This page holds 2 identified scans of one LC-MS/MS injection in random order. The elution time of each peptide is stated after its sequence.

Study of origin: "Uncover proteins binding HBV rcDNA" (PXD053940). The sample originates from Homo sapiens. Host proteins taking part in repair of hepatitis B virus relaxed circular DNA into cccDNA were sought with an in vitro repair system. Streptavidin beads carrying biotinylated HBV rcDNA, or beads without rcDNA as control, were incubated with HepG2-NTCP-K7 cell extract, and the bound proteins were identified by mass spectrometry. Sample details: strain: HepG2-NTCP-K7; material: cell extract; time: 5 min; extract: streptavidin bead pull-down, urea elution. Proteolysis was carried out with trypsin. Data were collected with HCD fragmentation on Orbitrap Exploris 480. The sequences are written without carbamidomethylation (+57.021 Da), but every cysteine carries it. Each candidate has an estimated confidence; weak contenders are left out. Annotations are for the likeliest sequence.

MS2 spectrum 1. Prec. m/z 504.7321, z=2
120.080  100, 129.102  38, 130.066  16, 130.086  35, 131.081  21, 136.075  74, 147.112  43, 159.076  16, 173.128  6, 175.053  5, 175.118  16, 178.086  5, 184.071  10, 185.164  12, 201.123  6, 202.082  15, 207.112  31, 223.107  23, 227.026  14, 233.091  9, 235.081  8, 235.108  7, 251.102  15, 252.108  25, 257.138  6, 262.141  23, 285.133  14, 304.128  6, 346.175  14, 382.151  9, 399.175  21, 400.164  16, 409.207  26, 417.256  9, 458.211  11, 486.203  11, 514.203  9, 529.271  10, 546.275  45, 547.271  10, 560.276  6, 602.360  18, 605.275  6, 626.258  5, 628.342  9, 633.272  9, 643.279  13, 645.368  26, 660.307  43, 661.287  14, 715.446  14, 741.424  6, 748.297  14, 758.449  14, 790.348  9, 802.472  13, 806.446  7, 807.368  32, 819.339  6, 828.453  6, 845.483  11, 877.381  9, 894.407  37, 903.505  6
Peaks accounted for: 147.11 [y1+ +K]; 262.14 [y2+ +D]; 409.21 [y3+ +F]; 660.31 [y5+ +NH]; 807.37 [y6+ +F]; 894.41 [y7+ +S]; 202.08 [b2+ +(carb)-AS]; 129.10 [y1-H2O+]; 130.09 [y1-NH3+]; 643.28 [y5-NH3+]; 790.35 [y6-NH3+]; 877.38 [y7-NH3+]; 184.07 [b2-H2O+]; 399.18 [FNH internal]; 514.20 [NHFD internal]; 120.08 [immonium F]
Interpretation: (carb)-ASFNHFDK
Probability correct: 90%
Could also be: -
Recorded at 28.0 min

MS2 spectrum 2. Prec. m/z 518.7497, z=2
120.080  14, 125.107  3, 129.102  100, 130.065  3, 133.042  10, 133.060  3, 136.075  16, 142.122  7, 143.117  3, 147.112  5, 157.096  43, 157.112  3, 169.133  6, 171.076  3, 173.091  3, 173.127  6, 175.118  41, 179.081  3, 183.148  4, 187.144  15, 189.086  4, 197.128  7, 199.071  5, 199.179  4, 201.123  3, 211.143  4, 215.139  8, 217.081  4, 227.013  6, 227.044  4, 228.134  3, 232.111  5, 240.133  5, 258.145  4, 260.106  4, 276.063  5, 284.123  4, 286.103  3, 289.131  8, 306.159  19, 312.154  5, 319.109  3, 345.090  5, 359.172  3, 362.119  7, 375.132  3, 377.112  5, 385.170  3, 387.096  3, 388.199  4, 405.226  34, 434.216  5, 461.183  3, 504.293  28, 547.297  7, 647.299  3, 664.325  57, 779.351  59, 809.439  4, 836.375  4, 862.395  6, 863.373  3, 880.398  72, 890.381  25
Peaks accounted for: 175.12 [y1+ +R]; 306.16 [y2+ +M]; 405.23 [y3+ +V]; 504.29 [y4+ +V]; 664.33 [y5+ +C]; 779.35 [y6+ +D]; 880.40 [y7+ +T]; 157.10 [b1+ +(carb)-L]; 258.15 [b2+ +T]; 289.13 [y2-NH3+]; 388.20 [y3-NH3+]; 647.30 [y5-NH3+]; 863.37 [y7-NH3+]; 240.13 [b2-H2O+]; 129.10 [a1+]; 189.09 [TD-CO internal]; 199.07 [TD-H2O internal]; 217.08 [TD internal]; 232.11 [CV-CO internal]; 260.11 [CV internal]; 276.06 [DC internal]; 359.17 [CVV internal]; 375.13 [DCV internal]; 377.11 [TDC internal]; 133.04 [immonium C(cam)]
Interpretation: (carb)-LTDCVVMR
Probability correct: 90%
Could also be: -
Recorded at 52.4 min